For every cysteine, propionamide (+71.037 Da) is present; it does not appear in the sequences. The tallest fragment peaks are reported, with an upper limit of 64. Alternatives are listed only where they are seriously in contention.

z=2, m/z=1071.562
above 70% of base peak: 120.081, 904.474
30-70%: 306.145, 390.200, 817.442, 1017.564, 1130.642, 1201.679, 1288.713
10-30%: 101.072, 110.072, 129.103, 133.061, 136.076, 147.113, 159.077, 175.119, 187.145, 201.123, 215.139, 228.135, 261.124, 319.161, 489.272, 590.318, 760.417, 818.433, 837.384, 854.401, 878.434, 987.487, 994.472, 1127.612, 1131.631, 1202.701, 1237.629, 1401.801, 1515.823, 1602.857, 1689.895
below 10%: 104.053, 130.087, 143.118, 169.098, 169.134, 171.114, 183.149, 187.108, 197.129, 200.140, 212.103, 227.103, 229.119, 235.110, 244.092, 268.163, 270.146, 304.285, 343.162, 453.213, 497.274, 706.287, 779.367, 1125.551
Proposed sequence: TGFFSSNLSALLSGGLTVAGDK - 99%
Modifications: none
Chemical formula: C95H152N24O32
Matched intensity: 73%
Cleavages seen: 18 of 21
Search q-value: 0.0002
Observed mass: 2141.109 Da
Residues whose order the peaks leave open: T1-G2, G15-L16, G20-D21
Annotated peaks:
120.081,imm F
129.103,y1-H2O
130.087,y1-NH3
143.118,int. GL-CO
147.113,y1
159.077,b2
171.114,int. GL
187.145,int. LT-CO
197.129,int. LT-H2O
200.140,int. NL-CO
201.123,int. LS
215.139,int. LT
228.135,int. NL
235.110,int. FS
244.092,int. AGD
306.145,b3
319.161,y3
343.162,int. VAGD
390.200,y4
453.213,b4
489.272,y5
590.318,y6
760.417,y8
817.442,y9
837.384,b8-NH3
854.401,b8
904.474,y10
994.472,b10-H2O
1017.564,y11
1125.551,b11
1130.642,y12
1201.679,y13
1288.713,y14
1401.801,y15
1515.823,y16
1602.857,y17
1689.895,y18

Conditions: Proteolysis was carried out with trypsin. Data were collected on Q Exactive.